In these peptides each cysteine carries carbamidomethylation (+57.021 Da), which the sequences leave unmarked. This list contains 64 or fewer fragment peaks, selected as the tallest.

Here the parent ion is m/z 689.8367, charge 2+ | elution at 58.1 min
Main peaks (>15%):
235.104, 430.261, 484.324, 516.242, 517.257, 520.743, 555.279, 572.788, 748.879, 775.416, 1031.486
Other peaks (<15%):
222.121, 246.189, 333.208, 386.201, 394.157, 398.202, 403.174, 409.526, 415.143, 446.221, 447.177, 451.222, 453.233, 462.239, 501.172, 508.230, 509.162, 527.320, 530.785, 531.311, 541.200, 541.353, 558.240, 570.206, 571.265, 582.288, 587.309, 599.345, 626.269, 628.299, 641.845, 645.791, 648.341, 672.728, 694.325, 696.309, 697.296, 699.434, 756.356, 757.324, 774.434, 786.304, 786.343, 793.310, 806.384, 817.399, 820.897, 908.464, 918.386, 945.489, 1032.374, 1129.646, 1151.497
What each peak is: 1031.486 = y9+, 516.242 = y9++, 430.261 = y4+, 572.788 = y10++, 235.104 = b2+, 531.311 = y5+, 333.208 = y3+, 501.172 = internal PCQD
What it could be:
#1 SFIPCQDTPSVK: 0.90
Modifications: only the fixed ones; Elemental formula: C60H95N15O20S; Monoisotopic mass: 1377.6599 Da; Mass error: -0.7 ppm; Share of listed intensity explained: 31%; Cleavages seen: 5 of 11; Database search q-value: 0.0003; Precursor neutral mass: 1377.659 Da; Residues the ladder does not order: S1-F2, P4-D7, S10-K12

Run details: organism=Schizosaccharomyces pombe 927. Sample conditions: material: mitochondria; extract: anti-cMyc immunoprecipitate. Cleaved with trypsin. Analysis was carried out on timsTOF Pro.